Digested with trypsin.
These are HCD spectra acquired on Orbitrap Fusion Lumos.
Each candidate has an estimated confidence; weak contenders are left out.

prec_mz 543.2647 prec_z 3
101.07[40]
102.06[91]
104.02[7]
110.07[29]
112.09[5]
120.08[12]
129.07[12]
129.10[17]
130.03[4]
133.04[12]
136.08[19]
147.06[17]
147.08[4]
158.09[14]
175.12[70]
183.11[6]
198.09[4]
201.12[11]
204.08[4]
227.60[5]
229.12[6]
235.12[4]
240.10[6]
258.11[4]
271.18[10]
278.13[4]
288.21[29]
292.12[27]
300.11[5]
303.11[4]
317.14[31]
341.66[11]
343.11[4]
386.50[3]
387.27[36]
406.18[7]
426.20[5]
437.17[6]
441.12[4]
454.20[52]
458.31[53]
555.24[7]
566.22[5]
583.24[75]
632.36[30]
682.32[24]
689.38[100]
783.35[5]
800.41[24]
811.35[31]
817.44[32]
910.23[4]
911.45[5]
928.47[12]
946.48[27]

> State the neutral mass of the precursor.
1626.772 Da, from (m/z − 1.00728) × 3.

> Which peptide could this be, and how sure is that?
C[+57.0215]RHEVEQGC[+71.0371]AVLR
P(correct): 90%

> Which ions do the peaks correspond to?
101.07 = imm. Q, 102.06 = imm. E, 110.07 = imm. H, 112.09 = imm. R-NH3, 133.04 = a_1, 158.09 = y_1-NH3, 175.12 = y_1, 201.12 = int EV-CO, 227.60 = b_3++, 229.12 = int EV, 240.10 = int EQ-H2O, 258.11 = int EQ, 271.18 = y_2-NH3, 288.21 = y_2, 292.12 = b_4++, 300.11 = b_2-NH3, 303.11 = int GC[+71.0371]A, 317.14 = b_2, 341.66 = b_5++, 387.27 = y_3, 406.18 = b_6++, 426.20 = a_3, 437.17 = b_3-NH3, 454.20 = b_3, 458.31 = y_4, 555.24 = a_4, 566.22 = b_4-NH3, 583.24 = b_4, 632.36 = y_5, 682.32 = b_5, 689.38 = y_6, 800.41 = y_7-NH3, 811.35 = b_6, 817.44 = y_7, 928.47 = y_8-H2O, 946.48 = y_8

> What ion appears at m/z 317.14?
You are looking at b_2 at m/z 317.14, which corresponds to the first 2 residues (CR), charge 1+.

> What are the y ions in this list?
y1, y2, y3, y4, y5, y6, y7 and y8.